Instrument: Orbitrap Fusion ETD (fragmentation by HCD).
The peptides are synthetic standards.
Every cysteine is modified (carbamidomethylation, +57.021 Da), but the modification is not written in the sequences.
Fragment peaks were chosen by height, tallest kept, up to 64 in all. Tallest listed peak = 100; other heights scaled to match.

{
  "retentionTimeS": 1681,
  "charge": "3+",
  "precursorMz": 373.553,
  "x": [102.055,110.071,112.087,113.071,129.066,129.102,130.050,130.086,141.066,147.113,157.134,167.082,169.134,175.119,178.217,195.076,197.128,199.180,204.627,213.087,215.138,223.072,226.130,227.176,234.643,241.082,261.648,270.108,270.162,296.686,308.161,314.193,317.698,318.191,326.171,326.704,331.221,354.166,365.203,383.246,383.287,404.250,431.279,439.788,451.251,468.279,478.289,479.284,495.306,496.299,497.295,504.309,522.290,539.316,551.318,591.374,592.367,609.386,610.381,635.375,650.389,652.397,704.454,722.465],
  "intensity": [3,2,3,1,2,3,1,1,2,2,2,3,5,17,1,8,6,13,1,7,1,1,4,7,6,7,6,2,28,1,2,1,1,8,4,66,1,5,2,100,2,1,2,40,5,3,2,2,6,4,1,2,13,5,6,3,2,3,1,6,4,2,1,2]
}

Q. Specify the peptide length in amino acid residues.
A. Number of residues: 9.

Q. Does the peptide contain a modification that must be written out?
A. Yes, as follows: cyclisation to pyroglutamate on the N-terminus.

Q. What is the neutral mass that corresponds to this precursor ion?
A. The neutral mass is 1117.637 Da, from (m/z − 1.00728) × 3.

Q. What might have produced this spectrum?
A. [Gln->pyro-Glu]-QEILLAHRR (99%)

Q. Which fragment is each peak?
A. y1 175.119; y2 331.221; y3 468.279; y3(2+) 234.643; y4 539.316; y4(2+) 270.162; y5 652.397; y5(2+) 326.704; y6(2+) 383.246; y7(2+) 439.788; y8(2+) 504.309; b2 241.082; b3 354.166; y2-17 314.193; y3-17 451.251; y3-17(2+) 226.130; y4-17 522.290; y4-17(2+) 261.648; y5-17 635.375; y5-17(2+) 318.191; y7-17(2+) 431.279; y8-18(2+) 495.306; b2-18 223.072; a2 213.087; a3 326.171; int. IL-28 199.180; int. IL 227.176; int. AHR 365.203; int. LAHR 478.289; imm(E) 102.055; imm(H) 110.071; imm(R-17) 112.087

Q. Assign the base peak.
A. m/z 383.246 is due to y6(2+), that is, the last 6 residues (LLAHRR), charge 2+.

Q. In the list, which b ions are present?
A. b2 and b3.

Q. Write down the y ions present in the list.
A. y1, y2, y3, y4, y5, y6, y7 and y8.